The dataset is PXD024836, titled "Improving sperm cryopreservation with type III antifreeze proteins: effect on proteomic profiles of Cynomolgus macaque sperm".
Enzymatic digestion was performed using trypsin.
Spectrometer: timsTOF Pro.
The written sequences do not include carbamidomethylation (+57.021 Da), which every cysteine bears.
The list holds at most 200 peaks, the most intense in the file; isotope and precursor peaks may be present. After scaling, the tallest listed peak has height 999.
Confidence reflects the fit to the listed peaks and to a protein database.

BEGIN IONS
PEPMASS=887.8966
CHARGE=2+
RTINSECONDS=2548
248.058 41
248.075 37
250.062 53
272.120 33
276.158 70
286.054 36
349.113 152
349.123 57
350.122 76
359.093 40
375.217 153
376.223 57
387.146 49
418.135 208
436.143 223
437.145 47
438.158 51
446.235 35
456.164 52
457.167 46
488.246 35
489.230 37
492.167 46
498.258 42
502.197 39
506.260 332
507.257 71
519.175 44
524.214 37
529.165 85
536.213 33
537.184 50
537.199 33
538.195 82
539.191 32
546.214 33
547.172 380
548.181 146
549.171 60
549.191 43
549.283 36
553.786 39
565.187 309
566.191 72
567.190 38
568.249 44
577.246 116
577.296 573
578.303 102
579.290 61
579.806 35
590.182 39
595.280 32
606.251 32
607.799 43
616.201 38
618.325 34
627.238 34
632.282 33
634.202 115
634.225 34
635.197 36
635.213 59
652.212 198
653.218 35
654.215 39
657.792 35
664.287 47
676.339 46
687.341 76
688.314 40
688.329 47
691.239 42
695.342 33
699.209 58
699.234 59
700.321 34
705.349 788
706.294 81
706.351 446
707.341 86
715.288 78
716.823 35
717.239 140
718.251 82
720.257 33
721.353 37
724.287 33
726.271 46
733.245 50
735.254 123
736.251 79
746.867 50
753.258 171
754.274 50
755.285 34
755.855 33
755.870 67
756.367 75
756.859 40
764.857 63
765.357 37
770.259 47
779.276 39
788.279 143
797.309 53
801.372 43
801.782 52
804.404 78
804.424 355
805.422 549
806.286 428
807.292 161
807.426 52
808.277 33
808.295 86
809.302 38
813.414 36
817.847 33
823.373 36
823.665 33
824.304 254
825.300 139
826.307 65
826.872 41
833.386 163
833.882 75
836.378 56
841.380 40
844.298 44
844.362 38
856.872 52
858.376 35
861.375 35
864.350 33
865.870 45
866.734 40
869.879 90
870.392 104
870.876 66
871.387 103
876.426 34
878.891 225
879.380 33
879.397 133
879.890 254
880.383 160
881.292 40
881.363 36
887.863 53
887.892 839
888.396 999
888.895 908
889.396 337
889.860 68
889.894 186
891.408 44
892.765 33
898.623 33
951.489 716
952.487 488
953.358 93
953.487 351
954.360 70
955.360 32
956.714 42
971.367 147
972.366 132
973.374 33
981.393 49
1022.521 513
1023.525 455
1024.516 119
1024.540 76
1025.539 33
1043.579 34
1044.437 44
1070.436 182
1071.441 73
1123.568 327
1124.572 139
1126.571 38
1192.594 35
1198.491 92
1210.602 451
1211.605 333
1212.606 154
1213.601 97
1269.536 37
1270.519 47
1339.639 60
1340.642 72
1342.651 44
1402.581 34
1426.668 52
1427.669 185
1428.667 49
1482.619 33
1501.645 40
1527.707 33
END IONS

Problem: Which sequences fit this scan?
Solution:
* SCTSESTAFVQAMVEK - 99%

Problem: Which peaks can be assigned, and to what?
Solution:
p++ isotope 888.396
p++ 2nd isotope 888.895
p++ 887.892
y6+ 705.349
y8+ 951.489
y5+ 577.296
y9+ 1022.521
y8+ isotope 952.487
y9+ isotope 1023.525
y11+ 1210.602
y6+ isotope 706.351
b8-H2O+ 806.286
b5-H2O+ 547.172
y7+ 804.424
y8+ 2nd isotope 953.487
p++ 3rd isotope 889.396
y11+ isotope 1211.605
y4+ 506.260
y10+ 1123.568
b5+ 565.187
b8+ 824.304
p-H2O++ 878.891
b4+ 436.143
b4-H2O+ 418.135
b6+ 652.212
b10+ 1070.436
b7+ 753.258
b8-H2O+ isotope 807.292
y11+ 2nd isotope 1212.606
y3+ 375.217
b3+ 349.113
b9+ 971.367
y10+ isotope 1124.572
p-H2O++ isotope 879.397
b9+ isotope 972.366
b7-H2O+ 735.254
b6-H2O+ 634.202
y5+ isotope 578.303
y11+ 3rd isotope 1213.601
b9-H2O+ 953.358
b11+ 1198.491
b8-H2O+ 2nd isotope 808.295
b7-H2O+ isotope 736.251
y6-H2O+ 687.341
b10+ isotope 1071.441
b5+ isotope 566.191
y12+ isotope 1340.642
y2+ 276.158
b9-H2O+ isotope 954.360
y12+ 1339.639
y3+ isotope 376.223
y13+ 1426.668
b4+ isotope 437.145
y6-NH3+ 688.329
b8-H2O+ 3rd isotope 809.302
b5+ 2nd isotope 567.190
y4-NH3+ 489.230
b12+ 1269.536
y11-H2O+ 1192.594
b6+ isotope 653.218
internal AFVQ 446.235
y4-H2O+ 488.246
p-NH3++ 879.380
b9+ 2nd isotope 973.374
y14+ 1527.707
y14-NH3++ 755.855
b14-NH3+ 1482.619
b9-H2O+ 2nd isotope 955.360

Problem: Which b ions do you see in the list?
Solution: b3, b4, b5, b6, b7, b8, b9, b10, b11 and b12.

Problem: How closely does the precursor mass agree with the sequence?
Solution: The calculated value is m/z 887.9029, and the resulting error is -7.1 ppm.

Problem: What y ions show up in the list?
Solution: y2, y3, y4, y5, y6, y7, y8, y9, y10, y11, y12, y13 and y14.